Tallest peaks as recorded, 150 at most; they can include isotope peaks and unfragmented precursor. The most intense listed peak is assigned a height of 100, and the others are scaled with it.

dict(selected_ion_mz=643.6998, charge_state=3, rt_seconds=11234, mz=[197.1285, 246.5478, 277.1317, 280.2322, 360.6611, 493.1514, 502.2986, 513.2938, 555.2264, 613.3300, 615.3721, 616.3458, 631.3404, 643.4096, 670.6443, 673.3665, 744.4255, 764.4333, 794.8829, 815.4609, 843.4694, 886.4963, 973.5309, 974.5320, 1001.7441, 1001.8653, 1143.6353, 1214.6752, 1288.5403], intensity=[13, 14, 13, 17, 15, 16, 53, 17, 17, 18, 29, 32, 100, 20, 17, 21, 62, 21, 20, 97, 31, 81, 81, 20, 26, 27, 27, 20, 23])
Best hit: VAIFGAGVAGLSAAIELVDR
Probability: 0.99
Could also be: none
Modified residues: none
Molecular formula: C87H145N23O26
Calculated monoisotopic mass: 1928.0731 Da
Explained intensity: 66%
Bonds covered: 10 of 19
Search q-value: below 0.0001
From protein: Zeta-carotene desaturase (CT1414, Q8KCK1)
Position in protein: 3-22
Order not shown by the fragments: V1-G7, L17-R20
Peak assignments: y4 at 502.30, y5 +E at 631.34, y6 +I at 744.43, y7 +A at 815.46, y8 +A at 886.50, y9 +S at 973.53, y11 +GL at 1143.64, y12 +A at 1214.68, b7 at 616.35, b10 +VAG at 843.47, y5-H2O at 613.33, y9 isotope at 974.53

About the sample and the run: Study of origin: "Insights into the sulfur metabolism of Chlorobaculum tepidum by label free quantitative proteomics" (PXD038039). The sample was obtained from Chlorobaculum tepidum TLS. Proteins were cut into peptides with trypsin. Method used for fragmentation: HCD.